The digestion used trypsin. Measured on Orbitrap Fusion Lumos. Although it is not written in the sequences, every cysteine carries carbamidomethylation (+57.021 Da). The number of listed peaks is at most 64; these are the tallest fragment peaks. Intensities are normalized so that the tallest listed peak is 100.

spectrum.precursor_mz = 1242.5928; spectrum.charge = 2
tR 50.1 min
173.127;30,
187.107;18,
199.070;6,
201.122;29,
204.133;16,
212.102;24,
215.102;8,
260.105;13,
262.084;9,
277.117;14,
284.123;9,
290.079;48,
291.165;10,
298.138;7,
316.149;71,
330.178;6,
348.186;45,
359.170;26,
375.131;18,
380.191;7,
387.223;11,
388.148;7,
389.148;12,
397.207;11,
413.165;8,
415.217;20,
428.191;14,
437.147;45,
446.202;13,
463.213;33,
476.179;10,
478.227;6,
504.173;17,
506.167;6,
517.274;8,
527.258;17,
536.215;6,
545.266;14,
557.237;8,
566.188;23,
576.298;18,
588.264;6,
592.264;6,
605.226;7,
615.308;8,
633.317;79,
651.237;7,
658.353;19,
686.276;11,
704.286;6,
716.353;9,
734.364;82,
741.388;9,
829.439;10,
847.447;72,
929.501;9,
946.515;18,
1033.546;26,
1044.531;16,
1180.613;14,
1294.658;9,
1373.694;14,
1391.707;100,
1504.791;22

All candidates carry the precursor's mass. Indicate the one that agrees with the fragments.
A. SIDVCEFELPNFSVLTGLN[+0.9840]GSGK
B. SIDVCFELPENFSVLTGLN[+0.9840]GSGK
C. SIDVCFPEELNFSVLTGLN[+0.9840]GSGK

A = SIDVCEFELPNFSVLTGLN[+0.9840]GSGK. The counts of b and y ions that match are 19 for A, 16 for B and 16 for C.

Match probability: 99%
Explained peaks: 173.127 a2, 187.107 y2-NH3, 201.122 b2, 204.133 y2, 212.102 int(PN), 215.102 int(DV), 260.105 int(VC), 262.084 int(CE-CO), 277.117 int(EF), 290.079 int(CE), 291.165 y3, 298.138 b3-H2O, 316.149 b3, 330.178 y4-H2O, 348.186 y4, 359.170 int(PNF), 375.131 int(DVC), 387.223 a4, 389.148 int(VCE), 397.207 b4-H2O, 415.217 b4, 437.147 int(CEF), 446.202 int(PNFS), 463.213 y5, 504.173 int(DVCE), 517.274 y11++, 536.215 int(VCEF), 545.266 int(PNFSV), 557.237 b5-H2O, 566.188 int(CEFE), 576.298 y6, 615.308 y7-H2O, 633.317 y7, 658.353 int(PNFSVL), 686.276 b6-H2O, 704.286 b6, 716.353 y8-H2O, 734.364 y8, 829.439 y9-H2O, 847.447 y9, 946.515 y10, 1033.546 y11, 1180.613 y12, 1294.658 y13, 1373.694 y14-H2O, 1391.707 y14, 1504.791 y15